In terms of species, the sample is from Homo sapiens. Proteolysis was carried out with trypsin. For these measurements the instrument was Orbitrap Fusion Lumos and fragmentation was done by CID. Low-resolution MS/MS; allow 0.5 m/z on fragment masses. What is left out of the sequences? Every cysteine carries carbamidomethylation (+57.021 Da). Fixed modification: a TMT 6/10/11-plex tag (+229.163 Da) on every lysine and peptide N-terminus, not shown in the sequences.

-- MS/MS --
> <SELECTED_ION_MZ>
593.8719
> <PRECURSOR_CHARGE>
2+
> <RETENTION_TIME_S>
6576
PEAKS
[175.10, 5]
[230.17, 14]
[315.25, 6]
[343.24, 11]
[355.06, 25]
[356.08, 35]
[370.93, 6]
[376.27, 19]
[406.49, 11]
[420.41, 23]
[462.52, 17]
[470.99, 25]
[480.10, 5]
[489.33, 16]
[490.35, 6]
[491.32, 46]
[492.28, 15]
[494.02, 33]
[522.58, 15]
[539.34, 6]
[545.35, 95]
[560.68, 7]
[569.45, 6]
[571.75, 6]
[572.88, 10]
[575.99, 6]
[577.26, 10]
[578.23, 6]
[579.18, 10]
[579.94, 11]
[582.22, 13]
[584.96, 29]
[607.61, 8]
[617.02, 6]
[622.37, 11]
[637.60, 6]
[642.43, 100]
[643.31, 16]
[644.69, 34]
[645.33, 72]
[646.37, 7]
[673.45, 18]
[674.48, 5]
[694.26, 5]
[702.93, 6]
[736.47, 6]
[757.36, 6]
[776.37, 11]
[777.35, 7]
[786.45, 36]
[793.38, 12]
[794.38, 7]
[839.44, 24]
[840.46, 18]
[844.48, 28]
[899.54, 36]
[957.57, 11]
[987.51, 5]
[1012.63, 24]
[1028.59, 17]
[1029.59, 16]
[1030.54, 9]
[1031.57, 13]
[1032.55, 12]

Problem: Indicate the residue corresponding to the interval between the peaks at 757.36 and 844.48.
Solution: The gap comes to 87.12. The residue that fits is serine (S), residue mass 87.03.

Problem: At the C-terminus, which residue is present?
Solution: Arginine (R)

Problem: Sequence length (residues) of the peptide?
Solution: 9 residues.

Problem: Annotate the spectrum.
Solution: 175.10 y1 +R | 642.43 y6 | 757.36 y7 +D | 844.48 y8 +S | 343.24 b1 +L | 545.35 b3 +SD | 673.45 b5 +GA | 786.45 b6 +L | 899.54 b7 +L | 1012.63 b8 +L | 315.25 a1 | 584.96 prec-H2O++ | 643.31 y6 isotope | 674.48 b5 isotope

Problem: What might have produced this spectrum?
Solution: {"LSDGALLLR": 0.99}

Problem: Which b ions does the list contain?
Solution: b1, b3, b5, b6, b7 and b8.

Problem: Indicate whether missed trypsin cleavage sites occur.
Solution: Missed cleavages: none.

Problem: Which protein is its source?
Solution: Coiled-coil domain-containing protein 88B (CCDC88B, A6NC98), residues 56 to 64.